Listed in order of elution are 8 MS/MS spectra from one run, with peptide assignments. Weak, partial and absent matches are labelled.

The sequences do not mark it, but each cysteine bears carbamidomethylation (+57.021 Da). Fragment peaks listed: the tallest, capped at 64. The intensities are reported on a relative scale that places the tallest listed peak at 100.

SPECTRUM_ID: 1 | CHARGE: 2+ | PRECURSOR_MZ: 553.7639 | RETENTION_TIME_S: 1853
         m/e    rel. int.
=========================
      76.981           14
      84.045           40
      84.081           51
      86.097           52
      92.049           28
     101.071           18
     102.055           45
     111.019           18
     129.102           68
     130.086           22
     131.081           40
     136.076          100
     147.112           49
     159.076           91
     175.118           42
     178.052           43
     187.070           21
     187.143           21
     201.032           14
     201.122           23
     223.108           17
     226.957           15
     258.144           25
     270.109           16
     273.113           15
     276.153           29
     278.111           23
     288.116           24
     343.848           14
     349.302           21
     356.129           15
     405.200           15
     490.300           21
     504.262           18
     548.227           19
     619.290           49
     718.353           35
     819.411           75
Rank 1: TGESVEVEEK, probable, 95%
Modifications: none
Order not fixed by the main ion series: T1-G2, S4-E6
Identified fragments: 84.045 = imm. E-H2O; 84.081 = imm. K-NH3; 102.055 = imm. E; 129.102 = y1-H2O; 130.086 = y1-NH3; 131.081 = a2; 147.112 = y1; 159.076 = b2; 258.144 = y2-H2O; 270.109 = b3-H2O; 276.153 = y2; 288.116 = b3; 405.200 = y3; 504.262 = y4; 819.411 = y7

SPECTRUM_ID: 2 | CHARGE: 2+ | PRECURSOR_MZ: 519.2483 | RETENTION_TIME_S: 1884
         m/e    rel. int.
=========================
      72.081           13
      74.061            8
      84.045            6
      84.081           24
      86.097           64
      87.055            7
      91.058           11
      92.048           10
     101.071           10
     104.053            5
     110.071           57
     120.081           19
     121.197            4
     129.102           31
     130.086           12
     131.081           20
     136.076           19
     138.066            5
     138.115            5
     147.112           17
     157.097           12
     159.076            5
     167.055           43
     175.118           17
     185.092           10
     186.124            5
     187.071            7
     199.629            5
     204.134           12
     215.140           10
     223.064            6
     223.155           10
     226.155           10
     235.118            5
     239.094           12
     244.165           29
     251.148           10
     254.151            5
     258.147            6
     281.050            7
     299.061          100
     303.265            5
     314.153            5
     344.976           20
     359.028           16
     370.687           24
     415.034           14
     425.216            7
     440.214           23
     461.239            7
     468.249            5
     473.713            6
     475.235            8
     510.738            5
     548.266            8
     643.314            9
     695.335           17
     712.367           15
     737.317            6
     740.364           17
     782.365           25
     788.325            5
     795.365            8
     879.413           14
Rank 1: SAPSFSEQGK, secure, 98%
Modifications: none
Order not fixed by the main ion series: S1-A2, E7-Q8
Identified fragments: 84.045 = imm. E-H2O; 84.081 = imm. K-NH3; 101.071 = imm. Q; 120.081 = imm. F; 129.102 = y1-H2O; 130.086 = y1-NH3; 131.081 = a2; 147.112 = y1; 159.076 = b2; 186.124 = y2-H2O; 204.134 = y2; 440.214 = y8++; 461.239 = y4; 510.738 = precursor-NH3++; 548.266 = y5; 695.335 = y6; 782.365 = y7; 879.413 = y8

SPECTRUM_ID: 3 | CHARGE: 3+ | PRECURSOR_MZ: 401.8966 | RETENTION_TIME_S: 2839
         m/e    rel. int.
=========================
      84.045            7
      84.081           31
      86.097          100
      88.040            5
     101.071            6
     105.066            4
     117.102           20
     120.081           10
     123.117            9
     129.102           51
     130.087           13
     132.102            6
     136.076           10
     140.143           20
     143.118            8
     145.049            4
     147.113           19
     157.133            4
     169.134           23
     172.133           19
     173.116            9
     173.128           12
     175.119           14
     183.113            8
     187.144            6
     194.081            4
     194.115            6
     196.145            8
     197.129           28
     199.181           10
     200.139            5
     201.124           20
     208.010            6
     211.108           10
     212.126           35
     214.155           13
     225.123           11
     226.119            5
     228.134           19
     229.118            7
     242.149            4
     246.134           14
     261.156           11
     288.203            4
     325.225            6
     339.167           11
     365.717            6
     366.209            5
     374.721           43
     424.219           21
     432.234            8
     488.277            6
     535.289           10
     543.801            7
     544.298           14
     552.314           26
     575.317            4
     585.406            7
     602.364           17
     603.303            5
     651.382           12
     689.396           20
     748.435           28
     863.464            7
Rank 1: VQLDPVKYNK, secure, 99%
Modifications: none
Order not fixed by the main ion series: V1-Q2
Identified fragments: 84.045 = imm. Q-NH3; 84.081 = imm. K-NH3; 86.097 = imm. L/I; 88.040 = imm. D; 101.071 = imm. Q; 129.102 = y1-H2O; 130.087 = y1-NH3; 136.076 = imm. Y; 147.113 = y1; 169.134 = internal PV-CO; 197.129 = internal PV; 200.139 = a2; 201.124 = internal LD-CO; 211.108 = b2-NH3; 214.155 = internal QL-CO; 228.134 = b2; 229.118 = internal LD; 242.149 = internal QL; 261.156 = y2; 325.225 = internal PVK; 366.209 = y6-NH3++; 374.721 = y6++; 424.219 = y3; 432.234 = y7++; 535.289 = b5-H2O; 543.801 = y9-H2O++; 544.298 = y9-NH3++; 552.314 = y4; 651.382 = y5; 748.435 = y6; 863.464 = y7

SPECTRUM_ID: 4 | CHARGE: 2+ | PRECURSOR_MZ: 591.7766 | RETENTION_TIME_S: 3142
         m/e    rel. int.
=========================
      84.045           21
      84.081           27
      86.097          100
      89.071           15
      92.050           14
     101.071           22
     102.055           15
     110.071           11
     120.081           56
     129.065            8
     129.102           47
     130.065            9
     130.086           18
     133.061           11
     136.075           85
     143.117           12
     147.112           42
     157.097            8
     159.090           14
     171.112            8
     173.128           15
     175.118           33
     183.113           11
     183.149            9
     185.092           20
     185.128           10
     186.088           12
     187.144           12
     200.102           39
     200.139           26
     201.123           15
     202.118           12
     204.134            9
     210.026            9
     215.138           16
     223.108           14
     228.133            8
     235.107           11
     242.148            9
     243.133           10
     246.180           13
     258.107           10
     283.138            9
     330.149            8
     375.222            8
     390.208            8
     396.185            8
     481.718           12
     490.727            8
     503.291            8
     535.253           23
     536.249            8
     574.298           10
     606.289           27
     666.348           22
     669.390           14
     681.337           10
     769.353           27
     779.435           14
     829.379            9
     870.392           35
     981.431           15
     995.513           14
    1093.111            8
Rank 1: no peptide assigned

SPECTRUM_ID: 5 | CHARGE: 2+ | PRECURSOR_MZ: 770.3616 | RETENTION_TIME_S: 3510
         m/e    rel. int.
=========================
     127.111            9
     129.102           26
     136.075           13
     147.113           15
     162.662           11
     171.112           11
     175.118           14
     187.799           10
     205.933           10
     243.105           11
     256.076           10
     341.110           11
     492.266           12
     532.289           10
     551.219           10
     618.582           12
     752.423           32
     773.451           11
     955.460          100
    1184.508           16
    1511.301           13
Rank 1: unassigned

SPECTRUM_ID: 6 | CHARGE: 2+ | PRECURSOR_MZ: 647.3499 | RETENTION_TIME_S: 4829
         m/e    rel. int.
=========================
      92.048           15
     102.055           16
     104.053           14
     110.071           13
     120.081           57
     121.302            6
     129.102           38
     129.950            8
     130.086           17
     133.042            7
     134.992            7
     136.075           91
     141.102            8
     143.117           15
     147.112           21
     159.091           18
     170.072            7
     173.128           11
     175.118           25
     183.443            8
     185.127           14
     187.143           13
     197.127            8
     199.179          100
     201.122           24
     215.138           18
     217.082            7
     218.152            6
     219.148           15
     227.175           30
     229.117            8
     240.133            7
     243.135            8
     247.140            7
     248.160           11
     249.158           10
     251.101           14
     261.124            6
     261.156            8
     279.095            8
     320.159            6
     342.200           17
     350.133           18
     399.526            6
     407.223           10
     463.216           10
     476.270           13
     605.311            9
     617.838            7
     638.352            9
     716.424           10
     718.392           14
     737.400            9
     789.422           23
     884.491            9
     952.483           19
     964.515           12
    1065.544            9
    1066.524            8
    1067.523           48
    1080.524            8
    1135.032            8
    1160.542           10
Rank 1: LIDYAVEELTK, probable, 90%
Modifications: none
Order not fixed by the main ion series: V6-L9
Identified fragments: 102.055 = imm. E; 129.102 = y1-H2O; 130.086 = y1-NH3; 136.075 = imm. Y; 147.112 = y1; 199.179 = a2; 227.175 = b2; 248.160 = y2; 342.200 = b3; 350.133 = internal DYA; 463.216 = internal IDYA; 638.352 = precursor-H2O++; 718.392 = y6; 789.422 = y7; 952.483 = y8; 1067.523 = y9

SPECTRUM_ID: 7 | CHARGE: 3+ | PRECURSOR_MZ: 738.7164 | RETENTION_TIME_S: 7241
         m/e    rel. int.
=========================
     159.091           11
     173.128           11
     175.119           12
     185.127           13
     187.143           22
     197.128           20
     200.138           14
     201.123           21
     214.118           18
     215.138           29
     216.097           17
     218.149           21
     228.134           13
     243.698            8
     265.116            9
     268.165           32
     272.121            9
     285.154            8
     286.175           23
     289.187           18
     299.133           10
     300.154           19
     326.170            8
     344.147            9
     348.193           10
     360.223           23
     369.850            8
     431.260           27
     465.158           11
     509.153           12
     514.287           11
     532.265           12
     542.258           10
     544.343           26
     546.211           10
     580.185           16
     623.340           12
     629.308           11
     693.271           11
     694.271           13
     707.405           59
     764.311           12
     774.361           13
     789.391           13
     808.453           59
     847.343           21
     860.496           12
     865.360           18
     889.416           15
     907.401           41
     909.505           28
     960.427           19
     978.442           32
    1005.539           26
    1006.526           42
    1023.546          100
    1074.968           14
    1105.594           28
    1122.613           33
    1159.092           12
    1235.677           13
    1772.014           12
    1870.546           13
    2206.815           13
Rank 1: not identified

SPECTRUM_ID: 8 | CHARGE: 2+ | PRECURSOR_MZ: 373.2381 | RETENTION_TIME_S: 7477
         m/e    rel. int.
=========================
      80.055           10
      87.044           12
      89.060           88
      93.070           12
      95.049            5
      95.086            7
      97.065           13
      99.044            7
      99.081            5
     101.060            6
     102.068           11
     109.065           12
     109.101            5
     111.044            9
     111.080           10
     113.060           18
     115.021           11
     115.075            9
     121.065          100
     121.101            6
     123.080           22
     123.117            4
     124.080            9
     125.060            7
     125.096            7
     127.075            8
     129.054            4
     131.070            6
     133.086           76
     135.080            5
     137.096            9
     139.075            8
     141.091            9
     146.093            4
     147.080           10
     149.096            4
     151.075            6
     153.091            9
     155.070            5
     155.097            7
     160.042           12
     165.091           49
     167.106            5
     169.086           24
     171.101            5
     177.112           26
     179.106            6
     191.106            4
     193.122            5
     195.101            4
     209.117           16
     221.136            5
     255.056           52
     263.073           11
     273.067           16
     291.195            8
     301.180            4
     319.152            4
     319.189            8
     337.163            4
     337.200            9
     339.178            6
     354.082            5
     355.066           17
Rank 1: no confident match

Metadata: Metaproteomics of free-living bacterioplankton (0.2–3 µm) during a North Sea spring phytoplankton bloom, sampled at 7 am and 9 pm on three consecutive days to resolve semi-diurnal changes, plus single morning samples six days before and four days after to capture longer-term changes. Each filter was analysed in replicate by gel fractionation LC-MS/MS. The proteins were cleaved with trypsin. Mass spectrometer Q Exactive, fragmentation HCD.